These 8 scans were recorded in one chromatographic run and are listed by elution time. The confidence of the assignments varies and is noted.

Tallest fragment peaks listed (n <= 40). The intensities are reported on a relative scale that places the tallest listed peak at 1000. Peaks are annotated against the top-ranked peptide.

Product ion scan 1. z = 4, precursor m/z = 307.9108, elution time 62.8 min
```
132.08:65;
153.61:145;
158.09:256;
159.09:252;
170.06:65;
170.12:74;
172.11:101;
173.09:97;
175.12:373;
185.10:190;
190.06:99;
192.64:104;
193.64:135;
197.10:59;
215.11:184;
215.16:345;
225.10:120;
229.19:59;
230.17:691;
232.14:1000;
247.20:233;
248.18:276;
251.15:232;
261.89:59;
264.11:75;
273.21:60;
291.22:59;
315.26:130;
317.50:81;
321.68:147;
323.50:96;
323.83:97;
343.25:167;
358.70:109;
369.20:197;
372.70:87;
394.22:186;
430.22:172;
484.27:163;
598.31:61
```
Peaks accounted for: 175.12 is y1 +R; 232.14 is y2 +G; 369.20 is y3 +H; 185.10 is y3²⁺; 193.64 is b1²⁺ +(+229.16)-R; 251.15 is b2²⁺ +D; 372.70 is b4²⁺ +WG; 430.22 is b5²⁺ +D; 158.09 is y1-NH3; 215.11 is y2-NH3; 484.27 is b2-NH3; 159.09 is immonium W; 230.17 is cleaved tag
Top hit: (+229.16)-RDWGDHGR via the M+1 peak
Confidence: 0.99
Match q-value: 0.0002
Source protein: Scaffold attachment factor B1 (SAFB, Q15424)
Neutral mass: 1227.614 Da (M+1 peak)

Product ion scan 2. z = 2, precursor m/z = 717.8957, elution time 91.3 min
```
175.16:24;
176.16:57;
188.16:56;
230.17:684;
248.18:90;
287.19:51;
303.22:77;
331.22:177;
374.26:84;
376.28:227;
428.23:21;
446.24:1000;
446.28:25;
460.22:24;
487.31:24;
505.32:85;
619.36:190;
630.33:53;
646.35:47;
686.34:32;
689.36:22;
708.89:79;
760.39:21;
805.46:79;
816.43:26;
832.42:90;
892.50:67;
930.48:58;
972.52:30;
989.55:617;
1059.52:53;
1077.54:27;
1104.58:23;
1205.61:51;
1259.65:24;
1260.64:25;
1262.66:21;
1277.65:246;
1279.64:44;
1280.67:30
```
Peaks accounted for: 376.28 is y1 +K(+229.16); 505.32 is y2 +E; 619.36 is y3 +N; 805.46 is y5 +SV; 892.50 is y6 +S; 989.55 is y7 +P; 1104.58 is y8 +D; 331.22 is b1 +(+229.16)-T; 446.24 is b2 +D; 630.33 is b4 +PS; 816.43 is b6 +SV; 930.48 is b7 +N; 1059.52 is b8 +E; 487.31 is y2-H2O; 972.52 is y7-NH3; 428.23 is b2-H2O; 303.22 is a1; 708.89 is p-H2O²⁺; 230.17 is cleaved tag
Top hit: (+229.16)-TDPSSVNEK(+229.16)
Confidence: 0.99
Mass error: +0.1 ppm
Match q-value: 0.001
Source protein: Vacuole membrane protein 1 (VMP1, Q96GC9)
Neutral mass: 1433.777 Da
Specificity: one end was not made by the enzyme

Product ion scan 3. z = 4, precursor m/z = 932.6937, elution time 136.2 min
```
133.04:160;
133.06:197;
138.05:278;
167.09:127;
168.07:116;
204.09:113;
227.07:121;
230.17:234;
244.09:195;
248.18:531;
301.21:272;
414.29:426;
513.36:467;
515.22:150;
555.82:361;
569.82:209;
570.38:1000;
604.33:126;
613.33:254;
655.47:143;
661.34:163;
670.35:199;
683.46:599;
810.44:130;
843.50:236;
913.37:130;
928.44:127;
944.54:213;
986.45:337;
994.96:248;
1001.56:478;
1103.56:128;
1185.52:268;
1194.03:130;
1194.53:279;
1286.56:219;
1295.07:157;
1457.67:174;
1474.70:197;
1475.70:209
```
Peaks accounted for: 133.06 is y1 +N; 1474.70 is y13; 994.96 is y18²⁺; 1194.03 is y22²⁺; 301.21 is b1 +(+229.16)-A; 414.29 is b2 +L; 513.36 is b3 +V; 570.38 is b4 +G; 683.46 is b5 +I; 843.50 is b6 +C(+57.02); 944.54 is b7 +T; 1001.56 is b8 +G; 569.82 is b9²⁺ +H; 613.33 is b10²⁺ +S; 670.35 is b11²⁺ +N; 244.09 is y2-H2O; 1457.67 is y13-NH3; 986.45 is y18-NH3²⁺; 1185.52 is y22-NH3²⁺; 604.33 is b10-H2O²⁺; 661.34 is b11-H2O²⁺; 655.47 is a5; 133.04 is immonium C(cam); 230.17 is cleaved tag; 1194.53 is y22²⁺ 13C; 1475.70 is y13 13C
Top hit: (+229.16)-ALVGIC(+57.02)TGHSNPGEDARDGDAEEVRELGTVEEN via the M+2 peak
Confidence: 0.85
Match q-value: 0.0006
Source protein: Raftlin (RFTN1, Q14699)
Neutral mass: 3726.746 Da (M+2 peak)

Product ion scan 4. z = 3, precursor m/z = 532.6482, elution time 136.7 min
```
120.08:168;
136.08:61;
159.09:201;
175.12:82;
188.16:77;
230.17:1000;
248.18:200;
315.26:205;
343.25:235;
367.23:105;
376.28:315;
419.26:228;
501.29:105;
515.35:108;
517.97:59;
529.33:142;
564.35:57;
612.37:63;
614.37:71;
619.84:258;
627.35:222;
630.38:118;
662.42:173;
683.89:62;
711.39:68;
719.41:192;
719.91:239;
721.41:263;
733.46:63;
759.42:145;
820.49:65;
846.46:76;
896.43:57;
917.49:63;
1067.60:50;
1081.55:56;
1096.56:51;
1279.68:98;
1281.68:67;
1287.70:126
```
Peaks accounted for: 376.28 is y1 +K(+229.16); 419.26 is y5²⁺; 1067.60 is y7 +TE; 627.35 is y8²⁺ +W; 343.25 is b1 +(+229.16)-I; 529.33 is b2 +W; 630.38 is b3 +T; 759.42 is b4 +E; 846.46 is b5 +S; 917.49 is b6 +A; 515.35 is y2-NH3; 662.42 is y3-NH3; 733.46 is y4-NH3; 367.23 is y4-NH3²⁺; 820.49 is y5-NH3; 612.37 is b3-H2O; 315.26 is a1; 120.08 is immonium F; 159.09 is immonium W; 230.17 is cleaved tag
Top hit: (+229.16)-IWTESAFRK(+229.16)
Confidence: 0.99
Mass error: -0.6 ppm
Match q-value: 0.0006
Source protein: Large ribosomal subunit protein uL4 (RPL4, P36578)
Neutral mass: 1594.923 Da
Specificity: one end was not made by the enzyme

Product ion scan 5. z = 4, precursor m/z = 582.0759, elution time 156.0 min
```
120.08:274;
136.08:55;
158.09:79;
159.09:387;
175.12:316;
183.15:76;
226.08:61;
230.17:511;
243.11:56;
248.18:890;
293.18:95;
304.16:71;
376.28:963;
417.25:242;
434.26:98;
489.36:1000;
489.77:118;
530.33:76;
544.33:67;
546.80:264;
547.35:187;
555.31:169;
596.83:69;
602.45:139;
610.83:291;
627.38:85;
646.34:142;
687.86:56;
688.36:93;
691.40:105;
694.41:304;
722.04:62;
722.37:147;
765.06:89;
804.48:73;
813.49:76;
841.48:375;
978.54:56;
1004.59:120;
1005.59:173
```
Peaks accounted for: 376.28 is y1 +K(+229.16); 489.36 is y2 +I; 602.45 is y3 +I; 434.26 is b2 +(+229.16)-GF; 547.35 is b3 +L; 694.41 is b4 +F; 841.48 is b5 +F; 978.54 is b6 +H; 489.77 is b6²⁺; 546.80 is b7²⁺ +N; 610.83 is b8²⁺ +Q; 646.34 is b9²⁺ +A; 687.86 is b10-H2O²⁺; 813.49 is a5; 243.11 is internal NQ; 120.08 is immonium F; 230.17 is cleaved tag; 688.36 is b10-H2O²⁺ 13C
Top hit: (+229.16)-GFLFFHNQATSNEIIK(+229.16) via the M+1 peak
Confidence: 0.98
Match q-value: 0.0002
Source protein: Olfactomedin-like protein 1 (OLFML1, Q6UWY5)
Neutral mass: 2324.274 Da (M+1 peak)

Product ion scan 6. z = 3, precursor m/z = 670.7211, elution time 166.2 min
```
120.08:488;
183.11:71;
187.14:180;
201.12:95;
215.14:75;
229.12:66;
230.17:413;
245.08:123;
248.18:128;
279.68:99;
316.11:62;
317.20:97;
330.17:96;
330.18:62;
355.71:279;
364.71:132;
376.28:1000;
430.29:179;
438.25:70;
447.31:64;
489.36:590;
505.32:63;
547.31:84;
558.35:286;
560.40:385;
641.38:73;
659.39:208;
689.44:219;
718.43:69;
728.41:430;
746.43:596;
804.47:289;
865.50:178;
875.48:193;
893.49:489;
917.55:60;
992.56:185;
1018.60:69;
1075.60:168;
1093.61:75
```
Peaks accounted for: 376.28 is y1 +K(+229.16); 489.36 is y2 +I; 560.40 is y3 +A; 689.44 is y4 +E; 804.47 is y5 +D; 917.55 is y6 +L; 1018.60 is y7 +T; 317.20 is b1 +(+229.16)-S; 430.29 is b2 +L; 558.35 is b3 +Q; 659.39 is b4 +T; 746.43 is b5 +S; 893.49 is b6 +F; 992.56 is b7 +V; 1093.61 is b8 +T; 641.38 is b4-H2O; 728.41 is b5-H2O; 875.48 is b6-H2O; 1075.60 is b8-H2O; 718.43 is a5; 865.50 is a6; 183.11 is internal VT-H2O; 187.14 is internal TL-CO; 201.12 is internal VT; 215.14 is internal TL; 229.12 is internal LD; 245.08 is internal DE; 316.11 is internal DEA; 330.17 is internal TLD; 120.08 is immonium F; 230.17 is cleaved tag
Top hit: (+229.16)-SLQTSFVTLDEAIK(+229.16)
Confidence: 0.99
Mass error: -1.8 ppm
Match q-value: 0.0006
Source protein: V-type proton ATPase subunit D (ATP6V1D, Q9Y5K8)
Neutral mass: 2009.141 Da
Specificity: one end was not made by the enzyme

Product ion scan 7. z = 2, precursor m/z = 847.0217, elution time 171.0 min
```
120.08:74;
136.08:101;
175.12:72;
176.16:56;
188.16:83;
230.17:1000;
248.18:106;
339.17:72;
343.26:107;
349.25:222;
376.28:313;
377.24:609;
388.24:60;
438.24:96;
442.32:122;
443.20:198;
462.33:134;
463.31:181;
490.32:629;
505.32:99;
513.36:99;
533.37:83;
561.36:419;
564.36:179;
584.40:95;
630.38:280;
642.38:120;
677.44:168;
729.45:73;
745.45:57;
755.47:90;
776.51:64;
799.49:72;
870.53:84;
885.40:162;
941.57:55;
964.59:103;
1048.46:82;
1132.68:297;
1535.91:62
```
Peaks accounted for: 376.28 is y1 +K(+229.16); 463.31 is y2 +S; 564.36 is y3 +T; 677.44 is y4 +L; 776.51 is y5 +V; 964.59 is y7 +ST; 1132.68 is y9 +S(-18.01)V; 377.24 is b1 +(+229.16)-F; 490.32 is b2 +L; 561.36 is b3 +A; 630.38 is b4 +S(-18.01); 729.45 is b5 +V; 349.25 is a1; 462.33 is a2; 533.37 is a3; 120.08 is immonium F; 230.17 is cleaved tag
Top hit: (+229.16)-FLAS(-18.01)VSTVLTSK(+229.16)
Confidence: 0.90
Mass error: +3.6 ppm
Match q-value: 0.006
Source protein: Hemoglobin subunit alpha (HBA1, P69905)
Neutral mass: 1692.029 Da

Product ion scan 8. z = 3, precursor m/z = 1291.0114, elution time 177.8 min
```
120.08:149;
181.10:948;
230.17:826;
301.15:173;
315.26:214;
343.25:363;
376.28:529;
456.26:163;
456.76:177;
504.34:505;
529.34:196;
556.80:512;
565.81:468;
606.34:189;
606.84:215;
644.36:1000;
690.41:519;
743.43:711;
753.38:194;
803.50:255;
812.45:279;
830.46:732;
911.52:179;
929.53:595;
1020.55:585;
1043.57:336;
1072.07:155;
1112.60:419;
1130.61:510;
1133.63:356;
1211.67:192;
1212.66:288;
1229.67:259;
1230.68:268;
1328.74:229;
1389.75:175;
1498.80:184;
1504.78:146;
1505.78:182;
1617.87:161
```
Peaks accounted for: 376.28 is y1 +K(+229.16); 504.34 is y2 +Q; 690.41 is y3 +W; 803.50 is y4 +L; 1020.55 is y6 +GC(+57.02); 1133.63 is y7 +L; 1389.75 is y9 +QQ; 1504.78 is y10 +D; 1617.87 is y11 +L; 343.25 is b1 +(+229.16)-I; 529.34 is b2 +W; 644.36 is b3 +D; 743.43 is b4 +V; 830.46 is b5 +S; 929.53 is b6 +V; 1043.57 is b7 +N; 1130.61 is b8 +S; 1229.67 is b9 +V; 1328.74 is b10 +V; 812.45 is b5-H2O; 911.52 is b6-H2O; 1112.60 is b8-H2O; 1211.67 is b9-H2O; 1498.80 is b12-H2O; 315.26 is a1; 301.15 is internal SVN; 120.08 is immonium F; 230.17 is cleaved tag; 1212.66 is b9-H2O 13C; 1230.68 is b9 13C; 1505.78 is y10 13C
Top hit: (+229.16)-IWDVSVNSVVSTFPM(+15.99)GSTVLDQQLGC(+57.02)LWQK(+229.16) via the M+2 peak
Confidence: 0.80
Other contenders: (+229.16)-IWDVSVNSVVSTFP(+15.99)MGSTVLDQQLGC(+57.02)LWQK(+229.16) via the M+2 peak (0.15)
Source protein: WD repeat-containing protein 1 (WDR1, O75083)
Neutral mass: 3870.012 Da (M+2 peak)

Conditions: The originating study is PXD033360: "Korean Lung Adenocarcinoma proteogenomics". organism=Homo sapiens. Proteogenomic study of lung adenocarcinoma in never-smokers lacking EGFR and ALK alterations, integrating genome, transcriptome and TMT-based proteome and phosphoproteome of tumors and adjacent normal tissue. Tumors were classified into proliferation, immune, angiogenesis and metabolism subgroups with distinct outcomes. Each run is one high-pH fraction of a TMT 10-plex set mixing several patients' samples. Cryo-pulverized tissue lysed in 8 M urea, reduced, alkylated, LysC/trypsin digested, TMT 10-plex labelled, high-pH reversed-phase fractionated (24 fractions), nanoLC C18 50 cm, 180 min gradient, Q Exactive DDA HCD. The sample: material: lung tissue; clinical group: never-smoker lung adenocarcinoma without EGFR or ALK alteration; extract: tryptic peptides, high-pH reversed-phase fraction, global proteome; fraction: 1. Proteins were digested with trypsin. These are HCD spectra acquired on Q Exactive.